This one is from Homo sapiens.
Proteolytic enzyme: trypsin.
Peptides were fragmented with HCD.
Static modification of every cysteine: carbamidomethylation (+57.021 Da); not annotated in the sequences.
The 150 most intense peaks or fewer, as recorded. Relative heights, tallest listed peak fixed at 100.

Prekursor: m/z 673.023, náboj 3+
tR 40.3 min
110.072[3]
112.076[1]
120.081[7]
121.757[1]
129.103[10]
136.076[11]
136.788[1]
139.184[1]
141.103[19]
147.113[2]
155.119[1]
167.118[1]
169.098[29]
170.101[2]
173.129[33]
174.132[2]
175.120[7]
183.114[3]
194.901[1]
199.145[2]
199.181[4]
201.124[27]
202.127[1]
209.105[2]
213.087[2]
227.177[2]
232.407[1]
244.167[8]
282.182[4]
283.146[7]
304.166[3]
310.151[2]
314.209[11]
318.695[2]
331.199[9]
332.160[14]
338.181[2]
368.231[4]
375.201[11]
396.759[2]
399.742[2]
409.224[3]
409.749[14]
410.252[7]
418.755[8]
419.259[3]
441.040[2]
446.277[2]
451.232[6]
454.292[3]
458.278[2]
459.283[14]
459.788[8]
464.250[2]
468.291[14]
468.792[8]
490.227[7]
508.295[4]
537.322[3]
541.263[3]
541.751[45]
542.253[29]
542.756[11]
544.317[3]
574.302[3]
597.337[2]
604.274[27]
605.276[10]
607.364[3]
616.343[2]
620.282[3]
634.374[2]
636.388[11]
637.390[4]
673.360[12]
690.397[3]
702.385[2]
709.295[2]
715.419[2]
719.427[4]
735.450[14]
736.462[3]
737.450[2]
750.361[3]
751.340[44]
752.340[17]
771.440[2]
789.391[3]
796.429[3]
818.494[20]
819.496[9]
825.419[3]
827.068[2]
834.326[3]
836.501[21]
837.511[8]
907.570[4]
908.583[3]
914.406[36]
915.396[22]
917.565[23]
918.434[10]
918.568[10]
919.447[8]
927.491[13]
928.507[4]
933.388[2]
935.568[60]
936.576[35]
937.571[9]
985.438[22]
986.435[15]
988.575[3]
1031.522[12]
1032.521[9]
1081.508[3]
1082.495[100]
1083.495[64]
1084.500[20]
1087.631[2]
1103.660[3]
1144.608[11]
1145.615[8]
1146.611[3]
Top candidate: KVTHAVVTVPAYFNDAQ[Deamidated]R, 0.99
PTMs: deamidation on Q17
Matched intensity: 78%
Bond coverage: 13 of 17
Source protein: Endoplasmic reticulum chaperone BiP (HSPA5, P11021)
Residues: 164-181
Organism: Homo sapiens
Order not shown by the fragments: K1-A5
Marked peaks: 110.072 [immonium H]; 120.081 [immonium F]; 136.076 [immonium Y]; 141.103 [PA-CO internal]; 169.098 [PA internal]; 170.101 [PA internal M+1]; 173.129 [VT-CO internal]; 174.132 [VT-CO internal M+1]; 175.120 [y1]; 183.114 [VT-H2O internal]; 199.145 [VV internal]; 201.124 [VT internal]; 202.127 [VT internal M+1]; 209.105 [HA internal]; 304.166 [y2]; 310.151 [THA internal]; 318.695 [b6^2]; 332.160 [PAY internal]; 368.231 [b7^2]; 375.201 [y3]; 409.224 [VTHA internal]; 409.749 [b8-H2O^2]; 410.252 [b8-H2O^2 M+1]; 418.755 [b8^2]; 419.259 [b8^2 M+1]; 459.283 [b9-H2O^2]; 459.788 [b9-H2O^2 M+1]; 468.291 [b9^2]; 468.792 [b9^2 M+1]; 490.227 [y4]; 508.295 [b10-NH3^2]; 537.322 [b5]; 541.751 [y9^2]; 542.253 [y9^2 M+1]; 542.756 [y9^2 M+2]; 604.274 [y5]; 605.276 [y5 M+1]; 636.388 [b6]; 637.390 [b6 M+1]; 735.450 [b7]; 751.340 [y6]; 752.340 [y6 M+1]; 818.494 [b8-H2O]; 819.496 [b8-H2O M+1]; 836.501 [b8]; 837.511 [b8 M+1]; 907.570 [a9]; 914.406 [y7]; 917.565 [b9-H2O]; 918.568 [b9-H2O M+1]; 935.568 [b9]; 936.576 [b9 M+1]; 937.571 [b9 M+2]; 985.438 [y8]; 986.435 [y8 M+1]; 1082.495 [y9]; 1083.495 [y9 M+1]; 1084.500 [y9 M+2]; 1103.660 [b11]